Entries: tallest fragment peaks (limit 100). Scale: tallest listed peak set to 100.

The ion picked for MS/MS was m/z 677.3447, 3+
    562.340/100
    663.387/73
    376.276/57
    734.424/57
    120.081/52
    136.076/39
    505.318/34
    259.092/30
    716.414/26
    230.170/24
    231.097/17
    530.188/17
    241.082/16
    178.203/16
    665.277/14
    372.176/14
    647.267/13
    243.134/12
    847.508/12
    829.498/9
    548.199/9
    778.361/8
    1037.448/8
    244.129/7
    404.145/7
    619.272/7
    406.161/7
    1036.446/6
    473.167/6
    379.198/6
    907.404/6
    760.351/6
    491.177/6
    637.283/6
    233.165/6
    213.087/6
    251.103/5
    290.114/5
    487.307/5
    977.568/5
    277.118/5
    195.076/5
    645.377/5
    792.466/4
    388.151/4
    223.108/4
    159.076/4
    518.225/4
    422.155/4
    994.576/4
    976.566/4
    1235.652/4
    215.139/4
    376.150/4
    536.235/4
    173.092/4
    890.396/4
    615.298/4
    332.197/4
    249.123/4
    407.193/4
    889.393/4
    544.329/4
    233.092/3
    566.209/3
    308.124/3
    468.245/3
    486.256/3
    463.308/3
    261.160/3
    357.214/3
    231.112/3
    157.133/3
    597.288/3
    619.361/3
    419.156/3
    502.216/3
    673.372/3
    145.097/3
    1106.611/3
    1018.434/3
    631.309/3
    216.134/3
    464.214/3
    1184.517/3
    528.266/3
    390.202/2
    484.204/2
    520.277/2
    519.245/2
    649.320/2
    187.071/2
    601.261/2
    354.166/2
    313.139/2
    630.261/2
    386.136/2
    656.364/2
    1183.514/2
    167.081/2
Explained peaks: 376.28 y1 | 505.32 y2 | 562.34 y3 | 663.39 y4 | 332.20 y4^2 | 734.42 y5 | 847.51 y6 | 994.58 y7 | 259.09 b2 | 422.16 b3 | 566.21 b5 | 665.28 b6 | 778.36 b7 | 907.40 b8 | 1036.45 b9 | 1183.51 b10 | 487.31 y2-18 | 544.33 y3-18 | 645.38 y4-18 | 716.41 y5-18 | 829.50 y6-18 | 976.57 y7-18 | 241.08 b2-18 | 404.15 b3-18 | 491.18 b4-18 | 548.20 b5-18 | 647.27 b6-18 | 760.35 b7-18 | 889.39 b8-18 | 1018.43 b9-18 | 231.10 a2 | 637.28 a6 | 145.10 int(AT-28) | 159.08 int(TG) | 173.09 int(AT) | 187.07 int(GE) | 215.14 int(IE-28) | 223.11 int(YS-28) | 233.09 int(YS-18) | 233.17 int(FL-28) | 243.13 int(IE) | 244.13 int(SGV) | 249.12 int(EF-28) | 251.10 int(YS) | 261.16 int(FL) | 277.12 int(EF) | 290.11 int(YSG-18) | 308.12 int(YSG) | 354.17 int(IEE-18) | 357.21 int(SGVI) | 372.18 int(IEE) | 388.15 int(EEF-18) | 390.20 int(EFL) | 406.16 int(EEF) | 407.19 int(YSGV) | 519.25 int(IEEF) | 120.08 immonium F | 136.08 immonium Y | 230.17 intact tag | 890.40 b8-18 13C | 977.57 y7-18 13C | 1037.45 b9 13C | 1184.52 b10 13C
Sequence: EEYSGVIEEFLATGEK[TMT6plex] 99%
Mods: a TMT 6/10/11-plex tag on K16 | Error: +1.4 ppm | Bond coverage: 13 of 15 | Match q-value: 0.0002 | Protein: Aminopeptidase B (Rnpep, Q8VCT3) | Protein positions: 261-276 | Neutral mass: 2029.012 Da | Residues the ladder does not order: S4-G5

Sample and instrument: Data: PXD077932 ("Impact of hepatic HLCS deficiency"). Material from Mus musculus was analysed. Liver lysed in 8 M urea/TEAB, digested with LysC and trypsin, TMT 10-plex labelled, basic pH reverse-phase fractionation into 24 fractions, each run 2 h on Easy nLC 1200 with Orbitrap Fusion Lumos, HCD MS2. Sample details: run type: fraction series; material: liver; genotype: Hlcs floxed; time: 24 h fasted; tmt mix: eGFP-injected control and iCre-injected Hlcs liver knockout; fraction: 19. Peptides were generated by digestion with trypsin. The peptide ions were fragmented by HCD; the mass spectrometer was Orbitrap Fusion Lumos.